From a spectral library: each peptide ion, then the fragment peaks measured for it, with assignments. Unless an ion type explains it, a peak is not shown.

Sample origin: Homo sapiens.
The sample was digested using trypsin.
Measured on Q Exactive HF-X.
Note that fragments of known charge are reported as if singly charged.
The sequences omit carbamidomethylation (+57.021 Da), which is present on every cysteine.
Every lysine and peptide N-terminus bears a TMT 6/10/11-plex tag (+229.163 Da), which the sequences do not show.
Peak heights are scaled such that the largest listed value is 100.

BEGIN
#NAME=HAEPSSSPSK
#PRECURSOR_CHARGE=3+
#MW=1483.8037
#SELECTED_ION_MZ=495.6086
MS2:
(102.0548 : 7) <immonium E>, (110.0713 : 100) <immonium H>, (219.6368 : 4) <b2++>,
(230.1702 : 76) <cleaved tag>, (280.6841 : 17) <y3++>, (284.1583 : 12) <b3++>,
(339.2341 : 5) <a1>, (367.2290 : 34) <b1>, (376.2758 : 24) <y1>,
(438.2659 : 18) <b2>, (463.3080 : 44) <y2>, (539.3138 : 10) <a3>,
(560.3608 : 50) <y3>, (567.3089 : 71) <b3>, (647.3918 : 5) <y4>,
(664.3613 : 30) <b4>, (734.4265 : 5) <y5>
END
Match probability: 0.99

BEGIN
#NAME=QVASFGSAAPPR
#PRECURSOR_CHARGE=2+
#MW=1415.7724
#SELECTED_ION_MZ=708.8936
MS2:
(101.0709 : 3) <immonium Q>, (112.0868 : 4) <immonium R-NH3>, (120.0807 : 5) <immonium F>,
(157.1084 : 1) <y1-H2O>, (158.0923 : 2) <y1-NH3>, (175.1190 : 12) <y1>,
(230.1701 : 37) <cleaved tag>, (255.1451 : 6) <y2-NH3>, (272.1718 : 2) <y2>,
(330.2335 : 8) <a1>, (351.2142 : 1) <y3-H2O>, (352.1977 : 26) <y3-NH3>,
(358.2286 : 22) <b1>, (369.2244 : 11) <y3>, (429.3022 : 4) <a2>,
(440.2611 : 3) <y4>, (457.2971 : 11) <b2>, (511.2981 : 1) <y5>,
(528.3337 : 6) <b3>, (597.3568 : 1) <b4-H2O>, (598.3321 : 1) <y6>,
(615.3661 : 7) <b4>, (655.3511 : 3) <y7>, (700.3736 : 3) <p-NH3++>,
(762.4342 : 2) <b5>, (802.4189 : 3) <y8>, (819.4528 : 3) <b6>,
(888.4775 : 4) <b7-H2O>, (889.4531 : 5) <y9>, (906.4886 : 6) <b7>,
(949.5298 : 2) <a8>, (959.5150 : 2) <b8-H2O>, (960.4901 : 15) <y10>,
(977.5278 : 8) <b8>, (1048.5635 : 10) <b9>, (1059.5577 : 14) <y11>,
(1416.7794 : 100) <p>
END
Match probability: 0.99